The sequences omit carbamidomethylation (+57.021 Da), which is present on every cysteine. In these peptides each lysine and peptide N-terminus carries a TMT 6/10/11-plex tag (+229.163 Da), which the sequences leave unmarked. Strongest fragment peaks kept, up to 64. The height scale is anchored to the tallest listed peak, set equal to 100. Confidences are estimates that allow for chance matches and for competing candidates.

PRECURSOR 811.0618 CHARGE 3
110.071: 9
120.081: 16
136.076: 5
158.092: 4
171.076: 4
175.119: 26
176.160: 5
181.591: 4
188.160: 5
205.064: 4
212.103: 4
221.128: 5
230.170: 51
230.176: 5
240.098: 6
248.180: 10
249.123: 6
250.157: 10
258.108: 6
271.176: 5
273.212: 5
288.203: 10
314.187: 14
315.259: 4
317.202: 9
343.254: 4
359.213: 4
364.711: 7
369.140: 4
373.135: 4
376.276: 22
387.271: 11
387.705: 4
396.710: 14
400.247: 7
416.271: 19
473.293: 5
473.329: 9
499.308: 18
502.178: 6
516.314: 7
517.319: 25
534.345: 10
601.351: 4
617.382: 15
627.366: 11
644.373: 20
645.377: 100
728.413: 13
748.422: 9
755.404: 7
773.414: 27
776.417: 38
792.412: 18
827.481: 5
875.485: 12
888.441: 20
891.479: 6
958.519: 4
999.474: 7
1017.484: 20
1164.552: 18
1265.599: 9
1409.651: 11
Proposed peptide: SVTQM[+15.9949]VMGSTFEDEQEVIR
Match confidence: moderate
Lower-ranked matches: SVTQMVM[+15.9949]GSTFEDEQEVIR [very low]
Too few site-determining ions to place the modification firmly.
Precursor neutral mass: 2430.164 Da
Peak assignments for the leading candidate: [(120.08, "Imm-F"), (158.09, "y1-NH3"), (175.12, "y1"), (221.13, "TF-CO internal"), (230.17, "whole tag"), (240.10, "EQ-H2O internal"), (249.12, "TF internal"), (258.11, "EQ internal"), (271.18, "y2-NH3"), (288.20, "y2"), (317.20, "b1"), (373.14, "DEQ internal"), (387.27, "y3"), (416.27, "b2"), (499.31, "b3-H2O"), (502.18, "EDEQ internal"), (516.31, "y4"), (517.32, "b3"), (617.38, "a4"), (627.37, "b4-H2O"), (644.37, "y5"), (645.38, "b4"), (728.41, "b5-CH4SO"), (755.40, "y6-H2O"), (773.41, "y6"), (792.41, "b5"), (827.48, "b6-CH4SO"), (888.44, "y7"), (891.48, "b6"), (958.52, "b7-CH4SO"), (999.47, "y8-H2O"), (1017.48, "y8"), (1164.55, "y9"), (1265.60, "y10"), (1409.65, "y12")]

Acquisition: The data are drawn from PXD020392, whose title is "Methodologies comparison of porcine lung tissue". Species: Sus scrofa domesticus. The digesting enzyme was trypsin. MS2 spectra: HCD, acquired on Orbitrap Fusion Lumos.